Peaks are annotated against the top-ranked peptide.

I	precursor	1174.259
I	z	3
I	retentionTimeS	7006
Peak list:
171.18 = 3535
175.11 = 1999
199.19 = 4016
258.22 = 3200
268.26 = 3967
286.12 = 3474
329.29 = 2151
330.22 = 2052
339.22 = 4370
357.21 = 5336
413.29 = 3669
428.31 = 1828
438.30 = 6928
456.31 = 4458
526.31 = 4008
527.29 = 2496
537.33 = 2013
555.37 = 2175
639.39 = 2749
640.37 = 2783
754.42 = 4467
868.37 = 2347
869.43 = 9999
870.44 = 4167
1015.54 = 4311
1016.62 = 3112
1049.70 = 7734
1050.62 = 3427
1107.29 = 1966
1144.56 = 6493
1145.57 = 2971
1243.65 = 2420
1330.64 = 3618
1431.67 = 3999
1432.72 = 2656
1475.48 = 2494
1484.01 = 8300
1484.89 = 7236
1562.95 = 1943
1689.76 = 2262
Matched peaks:
| m/z | ion |
|---|---|
| 171.18 | a2 |
| 175.11 | y1 |
| 199.19 | b2 |
| 258.22 | a3 |
| 268.26 | b3-H2O |
| 286.12 | b3 |
| 428.31 | a5 |
| 438.30 | b5-H2O |
| 456.31 | b5 |
| 526.31 | y4 |
| 537.33 | b6-H2O |
| 555.37 | b6 |
| 640.37 | y6 |
| 868.37 | y7 |
| 1015.54 | y8 |
| 1016.62 | y8+i |
| 1049.70 | y20(2+) |
| 1107.29 | y21(2+) |
| 1144.56 | y9 |
| 1145.57 | y9+i |
| 1243.65 | y10 |
| 1330.64 | y11 |
| 1431.67 | y12 |
| 1432.72 | y12+i |
| 1475.48 | y28-NH3(2+) |
| 1484.01 | y28(2+) |
Sequence: VVSIGVPVSELLDDPSGPAGSLTSVEFC(nem)GGTHLR, highly likely
Monoisotopic mass: 3519.7555 Da; Intensity explained: 63%; Cleavages seen: 15 of 33; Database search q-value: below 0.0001

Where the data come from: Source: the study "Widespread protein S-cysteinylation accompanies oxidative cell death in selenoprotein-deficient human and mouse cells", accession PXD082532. Species in the dataset: Homo sapiens and Mus musculus. The study asks whether disrupting selenocysteine metabolism upstream of GPX4 drives oxidative cell death, measuring protein S-cysteinylation. PSTK-knockout human HT-1080 cells and Txnrd1-knockout mouse Pfa1 cells were treated with or without buthionine sulfoximine to deplete glutathione, in the presence of liproxstatin-1, and cysteinylated, NEM-capped and unmodified cysteines were quantified in the same run. In situ TCA precipitation, lysis with NEM thiol blocking, acetone re-precipitation, in-gel trypsin digestion; C18 nanoLC 130-min gradient, Orbitrap Fusion Lumos with FAIMS (-40/-55/-70 V), DDA with HCD and ion-trap MS2. Experimental condition: extract: in-gel tryptic digest. Cleaved with trypsin. Instrument = Orbitrap Fusion Lumos; fragmentation = HCD. The fragment scans are low resolution (about ±0.5 m/z).